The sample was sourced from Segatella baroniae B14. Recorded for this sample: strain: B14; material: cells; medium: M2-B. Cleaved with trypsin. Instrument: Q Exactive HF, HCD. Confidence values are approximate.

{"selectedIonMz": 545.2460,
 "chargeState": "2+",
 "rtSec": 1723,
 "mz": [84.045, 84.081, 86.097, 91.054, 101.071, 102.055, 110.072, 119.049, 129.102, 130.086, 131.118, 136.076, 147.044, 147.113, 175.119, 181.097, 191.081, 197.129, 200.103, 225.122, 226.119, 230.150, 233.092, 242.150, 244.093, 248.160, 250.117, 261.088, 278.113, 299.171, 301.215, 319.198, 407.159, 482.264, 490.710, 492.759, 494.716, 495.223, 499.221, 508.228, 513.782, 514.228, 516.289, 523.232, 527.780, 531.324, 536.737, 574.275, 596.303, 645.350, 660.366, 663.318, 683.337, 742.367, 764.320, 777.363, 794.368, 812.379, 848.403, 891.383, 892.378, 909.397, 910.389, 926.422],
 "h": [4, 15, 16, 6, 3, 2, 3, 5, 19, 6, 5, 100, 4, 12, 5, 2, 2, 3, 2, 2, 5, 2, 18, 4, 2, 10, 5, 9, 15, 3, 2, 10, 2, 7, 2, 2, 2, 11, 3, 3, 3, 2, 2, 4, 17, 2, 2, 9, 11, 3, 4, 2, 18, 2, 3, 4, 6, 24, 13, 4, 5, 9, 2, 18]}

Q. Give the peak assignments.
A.
mz,ion
147.113,y1 +K
248.160,y2 +T
319.198,y3 +A
482.264,y4 +Y
596.303,y5 +N
683.337,y6 +S
812.379,y7 +E
926.422,y8 +N
278.113,b2 +YN
407.159,b3 +E
129.102,y1-H2O
130.086,y1-NH3
230.150,y2-H2O
794.368,y7-H2O
909.397,y8-NH3
261.088,b2-NH3
250.117,a2
536.737,precursor-NH3++
244.093,internal NE
84.045,imm E-H2O
84.081,imm K-NH3
102.055,imm E
136.076,imm Y

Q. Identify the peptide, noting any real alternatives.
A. YNESNYATK
Match probability: 99%

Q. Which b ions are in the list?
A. b2 and b3.

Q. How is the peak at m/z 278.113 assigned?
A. The signal at m/z 278.113 is annotated b2: the first 2 residues (YN), charge 1+.

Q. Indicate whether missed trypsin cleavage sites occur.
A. No site was missed.

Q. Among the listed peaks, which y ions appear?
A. y1, y2, y3, y4, y5, y6, y7 and y8.